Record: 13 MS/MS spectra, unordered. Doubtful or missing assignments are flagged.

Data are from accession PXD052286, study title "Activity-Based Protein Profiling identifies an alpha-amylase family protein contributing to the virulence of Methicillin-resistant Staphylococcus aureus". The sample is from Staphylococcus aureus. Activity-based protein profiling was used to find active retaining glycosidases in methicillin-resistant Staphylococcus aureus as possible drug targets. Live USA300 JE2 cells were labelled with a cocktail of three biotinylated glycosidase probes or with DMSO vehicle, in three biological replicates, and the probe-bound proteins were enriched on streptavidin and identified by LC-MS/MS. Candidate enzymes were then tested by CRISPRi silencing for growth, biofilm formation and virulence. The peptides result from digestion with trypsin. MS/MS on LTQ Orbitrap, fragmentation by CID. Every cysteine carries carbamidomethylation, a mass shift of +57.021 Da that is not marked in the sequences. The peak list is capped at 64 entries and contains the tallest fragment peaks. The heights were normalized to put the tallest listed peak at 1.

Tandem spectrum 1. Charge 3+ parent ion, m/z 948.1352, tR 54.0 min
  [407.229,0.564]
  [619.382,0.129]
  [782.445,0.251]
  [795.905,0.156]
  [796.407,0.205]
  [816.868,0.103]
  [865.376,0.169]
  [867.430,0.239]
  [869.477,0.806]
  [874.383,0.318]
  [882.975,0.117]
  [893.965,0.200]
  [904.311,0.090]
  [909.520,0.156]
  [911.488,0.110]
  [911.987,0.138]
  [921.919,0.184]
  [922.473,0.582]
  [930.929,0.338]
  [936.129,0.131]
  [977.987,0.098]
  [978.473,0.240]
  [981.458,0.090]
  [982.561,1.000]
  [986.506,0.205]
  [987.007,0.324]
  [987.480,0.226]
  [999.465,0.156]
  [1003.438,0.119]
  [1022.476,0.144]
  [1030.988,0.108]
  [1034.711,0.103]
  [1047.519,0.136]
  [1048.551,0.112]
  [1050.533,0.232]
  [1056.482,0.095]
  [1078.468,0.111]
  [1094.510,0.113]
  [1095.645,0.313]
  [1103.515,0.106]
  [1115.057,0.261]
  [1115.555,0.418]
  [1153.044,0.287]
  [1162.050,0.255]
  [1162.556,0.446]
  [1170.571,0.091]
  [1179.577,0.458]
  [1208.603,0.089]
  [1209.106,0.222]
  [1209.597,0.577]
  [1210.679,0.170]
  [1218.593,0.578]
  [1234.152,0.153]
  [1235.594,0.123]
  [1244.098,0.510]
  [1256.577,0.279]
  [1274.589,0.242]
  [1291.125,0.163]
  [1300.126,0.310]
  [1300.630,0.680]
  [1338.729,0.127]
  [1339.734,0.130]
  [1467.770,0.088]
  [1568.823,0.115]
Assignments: none
Potential peptides: unassigned

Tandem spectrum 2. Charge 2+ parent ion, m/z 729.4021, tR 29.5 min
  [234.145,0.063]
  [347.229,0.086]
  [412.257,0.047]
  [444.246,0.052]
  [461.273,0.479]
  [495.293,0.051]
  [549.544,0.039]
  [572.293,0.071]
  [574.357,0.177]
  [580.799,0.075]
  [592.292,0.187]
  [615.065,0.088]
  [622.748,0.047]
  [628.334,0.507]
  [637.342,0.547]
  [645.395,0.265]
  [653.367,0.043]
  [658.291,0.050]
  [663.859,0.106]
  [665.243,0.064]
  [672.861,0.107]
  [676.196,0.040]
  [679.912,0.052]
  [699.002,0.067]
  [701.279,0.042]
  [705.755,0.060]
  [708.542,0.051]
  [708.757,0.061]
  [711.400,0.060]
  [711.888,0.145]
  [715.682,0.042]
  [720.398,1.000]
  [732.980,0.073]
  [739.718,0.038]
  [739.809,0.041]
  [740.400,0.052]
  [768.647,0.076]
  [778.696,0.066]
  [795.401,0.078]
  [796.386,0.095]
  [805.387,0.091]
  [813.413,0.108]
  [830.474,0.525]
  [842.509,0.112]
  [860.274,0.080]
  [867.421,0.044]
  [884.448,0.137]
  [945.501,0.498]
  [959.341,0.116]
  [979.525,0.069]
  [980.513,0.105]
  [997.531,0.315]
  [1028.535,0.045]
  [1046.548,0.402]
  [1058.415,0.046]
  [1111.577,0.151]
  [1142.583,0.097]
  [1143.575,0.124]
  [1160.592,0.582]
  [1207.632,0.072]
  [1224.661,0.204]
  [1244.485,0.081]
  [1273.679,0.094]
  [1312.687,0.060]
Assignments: 234.145 y2+ | 347.229 y3+ | 412.257 b4+ | 444.246 y4-NH3+ | 461.273 y4+ | 495.293 b5-H2O+ | 574.357 y5+ | 580.799 y11++ | 628.334 b6+ | 637.342 y12++ | 645.395 y6+ | 663.859 y13-H2O++ | 672.861 y13++ | 720.398 precursor-H2O++ | 795.401 b8-H2O+ | 796.386 b8-NH3+ | 813.413 b8+ | 830.474 y8+ | 867.421 b9-NH3+ | 884.448 b9+ | 945.501 y9+ | 979.525 b10-H2O+ | 980.513 b10-NH3+ | 997.531 b10+ | 1028.535 y10-H2O+ | 1046.548 y10+ | 1111.577 b11+ | 1142.583 y11-H2O+ | 1143.575 y11-NH3+ | 1160.592 y11+ | 1207.632 b12-NH3+ | 1224.661 b12+ | 1273.679 y12+
Potential peptides:
- IAINTDGQALNLSK [high, 99%]
Share of listed intensity explained: 77%

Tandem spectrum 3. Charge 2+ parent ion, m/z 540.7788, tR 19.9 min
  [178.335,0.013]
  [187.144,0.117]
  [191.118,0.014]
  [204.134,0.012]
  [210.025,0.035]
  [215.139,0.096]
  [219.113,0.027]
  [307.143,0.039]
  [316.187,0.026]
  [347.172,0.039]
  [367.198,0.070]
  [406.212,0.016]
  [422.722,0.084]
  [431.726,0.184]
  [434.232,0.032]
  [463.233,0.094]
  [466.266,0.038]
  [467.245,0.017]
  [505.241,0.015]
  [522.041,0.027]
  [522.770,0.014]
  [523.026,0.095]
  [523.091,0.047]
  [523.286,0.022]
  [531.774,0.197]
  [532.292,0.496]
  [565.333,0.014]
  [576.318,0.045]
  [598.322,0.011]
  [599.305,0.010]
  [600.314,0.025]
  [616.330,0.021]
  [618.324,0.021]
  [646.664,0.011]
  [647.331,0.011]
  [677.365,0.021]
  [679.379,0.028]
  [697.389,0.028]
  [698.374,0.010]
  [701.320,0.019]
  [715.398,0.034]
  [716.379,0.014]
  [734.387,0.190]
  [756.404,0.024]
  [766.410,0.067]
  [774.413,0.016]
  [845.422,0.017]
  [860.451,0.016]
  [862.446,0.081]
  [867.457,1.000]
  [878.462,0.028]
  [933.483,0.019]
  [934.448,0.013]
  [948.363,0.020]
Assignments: 191.118 a2+ | 219.113 b2+ | 307.143 y2+ | 347.172 b3+ | 406.212 y3+ | 422.722 y8-H2O++ | 431.726 y8++ | 463.233 y4+ | 467.245 y9++ | 505.241 b5+ | 531.774 precursor-H2O++ | 576.318 y5+ | 600.314 b6-H2O+ | 618.324 b6+ | 677.365 y6+ | 716.379 y7-H2O+ | 734.387 y7+ | 756.404 b8-H2O+ | 774.413 b8+ | 845.422 y8-NH3+ | 862.446 y8+ | 933.483 y9+ | 934.448 b9+
Potential peptides:
- FAQGTIGVCK [high, 99%]
Share of listed intensity explained: 33%

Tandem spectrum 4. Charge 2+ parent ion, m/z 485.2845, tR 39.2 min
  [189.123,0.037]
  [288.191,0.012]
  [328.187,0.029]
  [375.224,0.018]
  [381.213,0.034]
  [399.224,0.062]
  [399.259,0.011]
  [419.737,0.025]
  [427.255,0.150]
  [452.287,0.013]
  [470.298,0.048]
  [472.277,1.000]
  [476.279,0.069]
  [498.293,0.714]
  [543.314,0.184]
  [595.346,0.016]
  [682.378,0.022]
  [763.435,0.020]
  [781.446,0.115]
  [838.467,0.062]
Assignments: 189.123 y2+ | 288.191 y3+ | 328.187 b3+ | 375.224 y4+ | 399.224 internal VEVA | 399.259 a4+ | 427.255 b4+ | 470.298 a5+ | 472.277 y5+ | 476.279 precursor-H2O++ | 498.293 b5+ | 543.314 y6+ | 595.346 b6+ | 682.378 b7+ | 763.435 b8-H2O+ | 781.446 b8+ | 838.467 b9+
Potential peptides:
- VVEVAPSVGL [high, 99%]
Share of listed intensity explained: 97%

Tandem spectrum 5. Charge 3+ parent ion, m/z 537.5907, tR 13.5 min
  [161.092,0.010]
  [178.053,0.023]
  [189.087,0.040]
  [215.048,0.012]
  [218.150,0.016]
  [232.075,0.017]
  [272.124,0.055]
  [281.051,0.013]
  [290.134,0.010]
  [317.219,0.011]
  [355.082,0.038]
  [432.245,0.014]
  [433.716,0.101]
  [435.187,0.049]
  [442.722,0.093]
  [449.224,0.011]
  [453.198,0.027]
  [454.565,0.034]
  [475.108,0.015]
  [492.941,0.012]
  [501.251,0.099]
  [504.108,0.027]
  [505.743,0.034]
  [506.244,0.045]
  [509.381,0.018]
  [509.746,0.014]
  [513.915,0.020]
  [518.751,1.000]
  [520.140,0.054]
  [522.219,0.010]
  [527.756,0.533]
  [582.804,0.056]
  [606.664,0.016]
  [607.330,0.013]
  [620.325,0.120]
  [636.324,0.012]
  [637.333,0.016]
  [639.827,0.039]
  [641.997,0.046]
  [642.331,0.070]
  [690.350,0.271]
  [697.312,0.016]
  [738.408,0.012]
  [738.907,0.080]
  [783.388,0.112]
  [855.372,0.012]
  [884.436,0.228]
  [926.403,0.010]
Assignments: 218.150 y2+ | 232.075 b2+ | 513.915 y13+++ | 582.804 y10++ | 639.827 y11++ | 690.350 y12++ | 697.312 b12++ | 884.436 b8+
Potential peptides:
- ACTNPQVIEQHDAK [low, 60%]

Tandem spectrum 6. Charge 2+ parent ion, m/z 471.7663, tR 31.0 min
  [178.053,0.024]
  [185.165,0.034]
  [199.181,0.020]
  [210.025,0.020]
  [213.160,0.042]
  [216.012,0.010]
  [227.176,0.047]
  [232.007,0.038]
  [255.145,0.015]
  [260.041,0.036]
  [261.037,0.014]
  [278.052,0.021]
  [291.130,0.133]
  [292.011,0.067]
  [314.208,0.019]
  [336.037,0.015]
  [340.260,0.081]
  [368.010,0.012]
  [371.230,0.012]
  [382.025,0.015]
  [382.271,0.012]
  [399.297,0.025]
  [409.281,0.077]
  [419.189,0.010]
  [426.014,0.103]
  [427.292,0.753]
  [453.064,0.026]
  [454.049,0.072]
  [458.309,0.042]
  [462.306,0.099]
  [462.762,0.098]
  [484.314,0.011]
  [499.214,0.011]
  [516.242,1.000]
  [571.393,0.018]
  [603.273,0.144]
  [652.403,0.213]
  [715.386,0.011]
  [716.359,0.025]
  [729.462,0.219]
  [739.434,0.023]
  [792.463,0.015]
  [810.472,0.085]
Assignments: 199.181 a2+ | 227.176 b2+ | 291.130 y3+ | 314.208 internal ILS | 340.260 b3+ | 399.297 a4+ | 409.281 b4-H2O+ | 419.189 y5+ | 427.292 b4+ | 462.762 precursor-H2O++ | 499.214 y6-NH3+ | 516.242 y6+ | 603.273 y7+ | 652.403 b7+ | 716.359 y8+ | 739.434 b8+ | 792.463 b9-H2O+ | 810.472 b9+
Potential peptides:
- LILSPGASAN [high, 99%]
Share of listed intensity explained: 74%

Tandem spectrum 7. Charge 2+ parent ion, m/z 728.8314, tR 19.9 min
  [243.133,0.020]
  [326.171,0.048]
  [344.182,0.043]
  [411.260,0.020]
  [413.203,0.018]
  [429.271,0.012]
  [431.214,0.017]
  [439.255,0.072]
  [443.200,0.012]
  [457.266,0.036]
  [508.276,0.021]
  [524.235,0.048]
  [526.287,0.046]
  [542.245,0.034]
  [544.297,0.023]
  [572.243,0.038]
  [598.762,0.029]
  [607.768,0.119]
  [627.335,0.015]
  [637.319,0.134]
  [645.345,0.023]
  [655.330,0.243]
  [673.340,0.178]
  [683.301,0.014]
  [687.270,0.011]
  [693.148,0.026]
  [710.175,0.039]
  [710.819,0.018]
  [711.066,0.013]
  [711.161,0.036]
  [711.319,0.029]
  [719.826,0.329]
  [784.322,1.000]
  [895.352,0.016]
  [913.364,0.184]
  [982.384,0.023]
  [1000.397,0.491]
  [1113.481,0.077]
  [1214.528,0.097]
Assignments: 243.133 b2+ | 326.171 b3-H2O+ | 344.182 b3+ | 429.271 a4+ | 431.214 internal ETIS | 439.255 b4-H2O+ | 443.200 y4+ | 457.266 b4+ | 526.287 b5-H2O+ | 544.297 b5+ | 572.243 y5+ | 598.762 y11-H2O++ | 607.768 y11++ | 645.345 a6+ | 655.330 b6-H2O+ | 673.340 b6+ | 687.270 y6+ | 719.826 precursor-H2O++ | 784.322 y7+ | 895.352 y8-H2O+ | 913.364 y8+ | 982.384 y9-H2O+ | 1000.397 y9+ | 1113.481 y10+ | 1214.528 y11+
Potential peptides:
- LETISEPDEN[Ammonia-loss]GNR [very low, 35%]
- LETISEPDENGN[Ammonia-loss]R [very low, 35%]
Positional isomers that this scan does not fully resolve.

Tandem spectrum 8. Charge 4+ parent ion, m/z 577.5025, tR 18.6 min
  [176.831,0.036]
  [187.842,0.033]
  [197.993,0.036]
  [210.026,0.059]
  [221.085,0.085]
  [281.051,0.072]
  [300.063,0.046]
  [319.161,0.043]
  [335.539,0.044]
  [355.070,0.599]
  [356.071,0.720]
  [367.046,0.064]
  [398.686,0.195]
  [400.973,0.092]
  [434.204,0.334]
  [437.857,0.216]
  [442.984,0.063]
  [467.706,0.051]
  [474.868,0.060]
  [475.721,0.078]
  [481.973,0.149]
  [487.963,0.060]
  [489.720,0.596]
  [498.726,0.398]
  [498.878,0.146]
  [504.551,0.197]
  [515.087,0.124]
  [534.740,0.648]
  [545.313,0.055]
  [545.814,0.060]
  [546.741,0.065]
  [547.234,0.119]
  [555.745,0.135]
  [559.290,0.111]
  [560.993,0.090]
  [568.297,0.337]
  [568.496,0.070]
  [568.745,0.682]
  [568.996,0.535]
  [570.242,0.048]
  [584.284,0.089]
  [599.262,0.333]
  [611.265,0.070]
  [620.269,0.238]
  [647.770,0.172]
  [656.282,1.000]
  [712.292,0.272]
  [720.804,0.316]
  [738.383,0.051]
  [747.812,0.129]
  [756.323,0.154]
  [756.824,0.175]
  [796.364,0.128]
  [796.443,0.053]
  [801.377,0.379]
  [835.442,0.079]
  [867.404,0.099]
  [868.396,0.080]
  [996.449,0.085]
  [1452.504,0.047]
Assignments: 398.686 b7++ | 434.204 b8++ | 437.857 y10+++ | 489.720 b9-H2O++ | 498.726 b9++ | 504.551 y12+++ | 534.740 y8++ | 546.741 b10-H2O++ | 547.234 b10-NH3++ | 555.745 b10++ | 584.284 b5+ | 599.262 y9++ | 611.265 b11-H2O++ | 620.269 b11++ | 647.770 y10-NH3++ | 656.282 y10++ | 712.292 b13-H2O++ | 720.804 y11++ | 747.812 y12-NH3++ | 756.323 y12++ | 756.824 y12++ iso1 | 796.364 b7+ | 867.404 b8+ | 996.449 b9+
Potential peptides:
- IAHFDPDAENESDENRYER [fairly high, 90%]
Share of listed intensity explained: 54%

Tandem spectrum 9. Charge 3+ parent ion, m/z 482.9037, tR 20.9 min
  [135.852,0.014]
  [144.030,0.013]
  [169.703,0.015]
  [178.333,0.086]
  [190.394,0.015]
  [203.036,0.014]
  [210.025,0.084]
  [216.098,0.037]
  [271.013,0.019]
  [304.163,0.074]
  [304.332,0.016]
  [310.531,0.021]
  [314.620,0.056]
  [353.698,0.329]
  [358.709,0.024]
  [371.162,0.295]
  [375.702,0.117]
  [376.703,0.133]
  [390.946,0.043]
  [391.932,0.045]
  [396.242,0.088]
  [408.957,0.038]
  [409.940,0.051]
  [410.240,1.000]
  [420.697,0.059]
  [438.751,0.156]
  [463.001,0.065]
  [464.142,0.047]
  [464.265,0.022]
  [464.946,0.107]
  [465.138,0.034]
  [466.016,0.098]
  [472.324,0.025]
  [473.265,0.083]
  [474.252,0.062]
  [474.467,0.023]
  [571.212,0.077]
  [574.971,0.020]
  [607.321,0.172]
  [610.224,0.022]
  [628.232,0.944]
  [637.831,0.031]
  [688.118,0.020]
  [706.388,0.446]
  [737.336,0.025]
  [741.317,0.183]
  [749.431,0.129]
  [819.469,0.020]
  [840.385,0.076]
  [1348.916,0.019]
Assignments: 304.163 b5++ | 314.620 y6++ | 353.698 b6++ | 371.162 y7++ | 410.240 b7++ | 420.697 y8++ | 438.751 b8++ | 571.212 y5+ | 607.321 b5+ | 610.224 y6-H2O+ | 628.232 y6+ | 706.388 b6+ | 741.317 y7+ | 819.469 b7+ | 840.385 y8+
Potential peptides:
- HIEVQVIGDEHGN [fairly high, 90%]
Share of listed intensity explained: 70%

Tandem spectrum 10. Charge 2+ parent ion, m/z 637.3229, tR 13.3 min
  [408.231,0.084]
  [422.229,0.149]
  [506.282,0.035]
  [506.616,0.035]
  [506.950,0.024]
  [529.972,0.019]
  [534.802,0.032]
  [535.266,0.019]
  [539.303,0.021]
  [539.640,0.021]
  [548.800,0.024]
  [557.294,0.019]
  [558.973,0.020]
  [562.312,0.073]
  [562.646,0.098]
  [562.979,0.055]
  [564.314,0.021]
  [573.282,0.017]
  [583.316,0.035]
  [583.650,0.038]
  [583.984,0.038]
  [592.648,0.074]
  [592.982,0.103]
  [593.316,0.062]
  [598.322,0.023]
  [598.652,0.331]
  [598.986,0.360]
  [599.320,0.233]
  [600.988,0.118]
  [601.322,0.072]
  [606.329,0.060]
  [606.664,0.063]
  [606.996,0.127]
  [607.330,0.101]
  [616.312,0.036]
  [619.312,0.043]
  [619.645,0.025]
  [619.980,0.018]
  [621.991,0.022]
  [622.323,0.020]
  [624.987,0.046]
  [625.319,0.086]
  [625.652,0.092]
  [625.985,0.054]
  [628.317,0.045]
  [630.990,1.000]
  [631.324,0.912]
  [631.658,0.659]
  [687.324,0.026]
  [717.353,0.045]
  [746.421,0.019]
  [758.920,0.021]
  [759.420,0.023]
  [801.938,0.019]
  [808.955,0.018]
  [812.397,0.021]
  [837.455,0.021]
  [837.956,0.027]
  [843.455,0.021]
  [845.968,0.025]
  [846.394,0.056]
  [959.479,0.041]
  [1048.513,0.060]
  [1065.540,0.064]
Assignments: 535.266 y11-H2O++ | 557.294 b5+ | 628.317 precursor-H2O++ | 717.353 y8+ | 846.394 y9+ | 959.479 y10+
Potential peptides:
- VSQLETNSGGPGK [medium, 65%]

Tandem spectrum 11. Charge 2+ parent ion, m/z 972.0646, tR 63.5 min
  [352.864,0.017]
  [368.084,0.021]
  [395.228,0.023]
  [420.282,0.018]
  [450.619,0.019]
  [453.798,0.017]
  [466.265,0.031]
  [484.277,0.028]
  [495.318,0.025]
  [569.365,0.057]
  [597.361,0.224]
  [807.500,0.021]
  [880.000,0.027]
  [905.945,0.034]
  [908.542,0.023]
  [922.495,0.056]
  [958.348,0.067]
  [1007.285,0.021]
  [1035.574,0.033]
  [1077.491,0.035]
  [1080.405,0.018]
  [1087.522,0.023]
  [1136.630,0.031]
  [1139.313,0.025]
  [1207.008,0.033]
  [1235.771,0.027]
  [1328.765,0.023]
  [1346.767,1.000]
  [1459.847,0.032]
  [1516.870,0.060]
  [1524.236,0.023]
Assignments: 466.265 b5-H2O+ | 484.277 b5+ | 569.365 a6+ | 597.361 b6+ | 807.500 b8+ | 880.000 y16++ | 908.542 b9+ | 922.495 y8+ | 1035.574 y9+ | 1136.630 y10+ | 1235.771 b12+ | 1328.765 y12-H2O+ | 1346.767 y12+ | 1459.847 y13+ | 1516.870 y14+
Potential peptides:
- ALELGIPLTIITESVFAR [fairly high, 90%]
Share of listed intensity explained: 80%

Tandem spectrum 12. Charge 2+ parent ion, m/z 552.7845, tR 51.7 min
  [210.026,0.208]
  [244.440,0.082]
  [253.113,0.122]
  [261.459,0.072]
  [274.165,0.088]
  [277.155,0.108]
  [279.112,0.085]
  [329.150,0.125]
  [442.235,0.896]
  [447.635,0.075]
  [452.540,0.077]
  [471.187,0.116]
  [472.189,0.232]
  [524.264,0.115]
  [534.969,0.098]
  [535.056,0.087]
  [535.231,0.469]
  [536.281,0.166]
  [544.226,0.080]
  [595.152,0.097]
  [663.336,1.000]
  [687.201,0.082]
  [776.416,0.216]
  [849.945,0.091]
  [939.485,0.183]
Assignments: 277.155 internal LY | 329.150 y2+ | 442.235 y3+ | 663.336 b6+ | 776.416 b7+ | 939.485 b8+
Potential peptides:
- YTPTSILYF [low, 55%]

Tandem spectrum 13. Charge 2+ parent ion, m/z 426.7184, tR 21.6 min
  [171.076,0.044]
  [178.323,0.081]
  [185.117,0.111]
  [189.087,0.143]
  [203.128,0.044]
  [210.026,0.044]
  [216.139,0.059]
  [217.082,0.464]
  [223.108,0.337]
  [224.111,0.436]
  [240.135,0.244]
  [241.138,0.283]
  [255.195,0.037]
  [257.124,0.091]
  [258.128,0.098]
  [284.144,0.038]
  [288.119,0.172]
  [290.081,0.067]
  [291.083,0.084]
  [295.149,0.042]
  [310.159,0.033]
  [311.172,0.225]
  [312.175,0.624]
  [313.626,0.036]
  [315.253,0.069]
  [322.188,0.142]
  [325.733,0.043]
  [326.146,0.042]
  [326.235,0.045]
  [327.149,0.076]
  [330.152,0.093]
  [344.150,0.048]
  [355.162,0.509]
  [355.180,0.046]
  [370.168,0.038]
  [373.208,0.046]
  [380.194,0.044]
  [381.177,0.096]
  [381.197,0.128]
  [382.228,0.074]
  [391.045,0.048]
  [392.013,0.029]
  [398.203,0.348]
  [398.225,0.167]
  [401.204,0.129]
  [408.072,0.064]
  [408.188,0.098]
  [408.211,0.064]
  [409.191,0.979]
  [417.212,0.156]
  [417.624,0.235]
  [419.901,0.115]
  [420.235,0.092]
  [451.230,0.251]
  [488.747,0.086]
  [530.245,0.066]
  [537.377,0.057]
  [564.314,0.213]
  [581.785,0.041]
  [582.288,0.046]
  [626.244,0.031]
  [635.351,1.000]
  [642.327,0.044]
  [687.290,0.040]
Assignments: 189.087 a2+ | 217.082 b2+ | 288.119 b3+ | 322.188 y2+ | 373.208 a4+ | 401.204 b4+ | 417.212 precursor-H2O++ | 451.230 y3+ | 530.245 b5+ | 564.314 y4+ | 635.351 y5+
Potential peptides:
- SEALEFR isolated at M+1 [medium, 80%]